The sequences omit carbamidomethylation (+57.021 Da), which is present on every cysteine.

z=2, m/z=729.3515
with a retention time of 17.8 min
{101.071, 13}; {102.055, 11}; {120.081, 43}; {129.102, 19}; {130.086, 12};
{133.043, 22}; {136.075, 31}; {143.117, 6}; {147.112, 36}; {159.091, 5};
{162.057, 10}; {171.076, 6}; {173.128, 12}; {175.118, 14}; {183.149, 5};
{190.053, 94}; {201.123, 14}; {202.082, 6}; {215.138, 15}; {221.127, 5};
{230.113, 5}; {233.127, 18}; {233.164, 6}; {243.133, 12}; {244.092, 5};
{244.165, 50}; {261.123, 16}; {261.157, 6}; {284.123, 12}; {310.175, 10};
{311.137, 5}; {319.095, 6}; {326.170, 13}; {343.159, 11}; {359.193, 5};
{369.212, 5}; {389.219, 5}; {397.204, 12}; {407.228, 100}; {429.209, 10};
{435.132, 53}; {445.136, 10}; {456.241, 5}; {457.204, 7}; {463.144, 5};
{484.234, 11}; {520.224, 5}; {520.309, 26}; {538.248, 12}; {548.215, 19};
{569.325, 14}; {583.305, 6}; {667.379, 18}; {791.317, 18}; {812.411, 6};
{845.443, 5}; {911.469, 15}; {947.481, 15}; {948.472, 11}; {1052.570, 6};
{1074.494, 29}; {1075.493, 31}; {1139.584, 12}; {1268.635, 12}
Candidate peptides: {"[+42.0106]-M[+15.9949]ESGSQIFLPYK": "99%"}
Modifications: acetylation on the N-terminus and oxidation on M1 | Precursor mass error: -1.6 ppm | Cleavages seen: 9 of 11 | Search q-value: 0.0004 | Organism: Dictyostelium discoideum | Residues the ladder does not order: S5-I7
Ion assignments:
101.071  imm(Q)
102.055  imm(E)
120.081  imm(F)
129.102  y1-H2O
130.086  y1-NH3
136.075  imm(Y)
147.112  y1
162.057  a1
190.053  b1
233.127  internal PY-CO
233.164  internal IF-CO
261.123  internal PY
261.157  internal IF
310.175  y2
319.095  b2
389.219  y3-H2O
407.228  y3
445.136  b4-H2O
463.144  b4
520.309  y4
667.379  y5
791.317  b7
1052.570  y9

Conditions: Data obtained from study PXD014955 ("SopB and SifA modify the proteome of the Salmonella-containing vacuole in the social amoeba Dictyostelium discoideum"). Organisms in this study: Dictyostelium discoideum and Salmonella enterica subsp. enterica serovar Typhimurium str. 14028S. Digested with trypsin. Data were collected with HCD fragmentation on Q Exactive.